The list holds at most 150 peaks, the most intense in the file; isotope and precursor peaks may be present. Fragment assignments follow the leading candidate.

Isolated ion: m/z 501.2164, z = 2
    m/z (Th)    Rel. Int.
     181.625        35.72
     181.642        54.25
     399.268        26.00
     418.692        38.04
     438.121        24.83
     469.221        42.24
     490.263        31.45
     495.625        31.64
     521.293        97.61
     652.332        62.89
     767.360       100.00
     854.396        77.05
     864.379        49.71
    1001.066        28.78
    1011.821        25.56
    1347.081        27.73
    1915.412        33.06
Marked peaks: y5+ at 521.293, y6+ at 652.332, y7+ at 767.360, y8+ at 854.396, y8-H2O++ at 418.692, p-CH4SO++ at 469.221
First choice: M[Oxidation]SDMSSSLK
Probability correct: 99%
Lower-ranked matches: none found
Modified residues: oxidation on M1; Elemental formula: C38H68N10O17S2; Theoretical neutral mass: 1000.4205 Da; Mass error: -2.3 ppm; Share of listed intensity explained: 53%; Bond coverage: 4 of 8; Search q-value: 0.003; Taxon: Saccharomyces cerevisiae; Order taken from the database: S5-K9

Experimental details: Species of origin: Saccharomyces cerevisiae. The sample: strain: BY4741; material: isolated vacuoles; genotype: vps35 deletion; time: stationary phase. Peptides were generated by digestion with trypsin. Acquisition details: instrument Orbitrap Eclipse, fragmentation HCD.